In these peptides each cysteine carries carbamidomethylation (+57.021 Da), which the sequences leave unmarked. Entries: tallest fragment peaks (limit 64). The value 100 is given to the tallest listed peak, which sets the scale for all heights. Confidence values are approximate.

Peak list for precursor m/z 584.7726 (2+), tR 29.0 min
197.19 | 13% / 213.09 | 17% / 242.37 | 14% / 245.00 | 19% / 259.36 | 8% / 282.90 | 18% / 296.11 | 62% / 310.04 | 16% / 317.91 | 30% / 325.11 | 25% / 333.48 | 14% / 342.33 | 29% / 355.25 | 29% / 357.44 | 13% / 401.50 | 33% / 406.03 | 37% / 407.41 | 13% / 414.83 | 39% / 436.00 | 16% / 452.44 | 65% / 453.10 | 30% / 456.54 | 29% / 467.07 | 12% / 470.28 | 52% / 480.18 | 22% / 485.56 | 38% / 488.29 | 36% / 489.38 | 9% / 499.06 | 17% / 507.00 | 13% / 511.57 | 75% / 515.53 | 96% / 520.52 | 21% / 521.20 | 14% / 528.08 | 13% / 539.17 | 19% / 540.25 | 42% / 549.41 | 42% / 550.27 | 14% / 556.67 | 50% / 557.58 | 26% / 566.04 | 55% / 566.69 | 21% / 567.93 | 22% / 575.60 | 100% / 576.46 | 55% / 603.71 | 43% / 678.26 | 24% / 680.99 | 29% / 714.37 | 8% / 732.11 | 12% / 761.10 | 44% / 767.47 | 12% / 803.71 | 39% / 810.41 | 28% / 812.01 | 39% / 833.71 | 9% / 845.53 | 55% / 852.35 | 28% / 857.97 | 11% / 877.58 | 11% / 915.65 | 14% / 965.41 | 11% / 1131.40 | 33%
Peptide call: CYELDMPIK
Chance of being right: 95%
Modifications: only the fixed ones; Molecular formula: C51H81N11O16S2; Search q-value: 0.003; Cleavage: one end was not made by the enzyme; Residues whose order the peaks leave open: C1-Y2, P7-K9
Fragment annotation: {"357.44": "y3", "488.29": "y4", "845.53": "y7", "453.10": "b3", "566.04": "b4", "296.11": "a2", "575.60": "precursor-H2O++", "489.38": "y4 isotope"}

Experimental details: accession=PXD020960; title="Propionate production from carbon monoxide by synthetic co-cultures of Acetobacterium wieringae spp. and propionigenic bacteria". The study's record names Acetobacterium wieringae and Anaerotignum neopropionicum DSM 3847. Experimental condition: strain: Acetobacterium wieringae strain JM + Anaerotignum neopropionicum DSM 3847; material: cell pellet; treatment: carbon monoxide with 20 mM acetate; medium: basal medium with 1 mM formate, 0.1 g/L yeast extract, 20 mM acetate, CO/N2/CO2 (50:30:20) headspace; time: day 4; extract: SDS lysate, in-gel trypsin digest; fraction: gel slice 2. Protease used: trypsin. Run on LTQ Orbitrap, fragmented with CID. Low-resolution MS/MS; allow 0.5 m/z on fragment masses.